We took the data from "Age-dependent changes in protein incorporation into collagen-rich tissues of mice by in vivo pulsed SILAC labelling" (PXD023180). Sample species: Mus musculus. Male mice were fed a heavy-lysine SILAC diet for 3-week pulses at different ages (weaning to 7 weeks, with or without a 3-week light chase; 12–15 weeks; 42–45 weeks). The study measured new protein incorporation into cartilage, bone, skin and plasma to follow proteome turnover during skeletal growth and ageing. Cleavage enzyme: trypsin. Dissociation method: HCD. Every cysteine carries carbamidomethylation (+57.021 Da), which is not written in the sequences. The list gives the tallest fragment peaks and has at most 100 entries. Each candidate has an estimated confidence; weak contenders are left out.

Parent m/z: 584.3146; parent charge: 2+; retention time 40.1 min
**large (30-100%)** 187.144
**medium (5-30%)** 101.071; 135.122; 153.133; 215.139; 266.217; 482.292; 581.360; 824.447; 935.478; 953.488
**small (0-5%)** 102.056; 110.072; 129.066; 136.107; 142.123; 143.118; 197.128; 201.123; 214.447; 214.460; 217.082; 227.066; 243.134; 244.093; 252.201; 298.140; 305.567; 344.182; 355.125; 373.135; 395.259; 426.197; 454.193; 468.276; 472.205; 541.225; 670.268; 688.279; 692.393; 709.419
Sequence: TLEDQVSELK[+6.0201], confident, 99%
PTMs: a heavy SILAC label on K10
Theoretical neutral mass: 1166.6126 Da
Mass error: +1.7 ppm
Cleavages seen: 8 of 9
Precursor neutral mass: 1166.615 Da
Annotated peaks:
imm(Q): 101.071
imm(E): 102.056
y1-H2O: 135.122
y1-NH3: 136.107
y1: 153.133
a2: 187.144
b2-H2O: 197.128
b2: 215.139
int. SE: 217.082
int. LE: 243.134
int. DQ: 244.093
y2: 266.217
b3: 344.182
int. EDQ-H2O: 355.125
int. EDQ: 373.135
y3: 395.259
int. EDQV: 472.205
y4: 482.292
y5: 581.360
y6-NH3: 692.393
y6: 709.419
y7: 824.447
y8-H2O: 935.478
y8: 953.488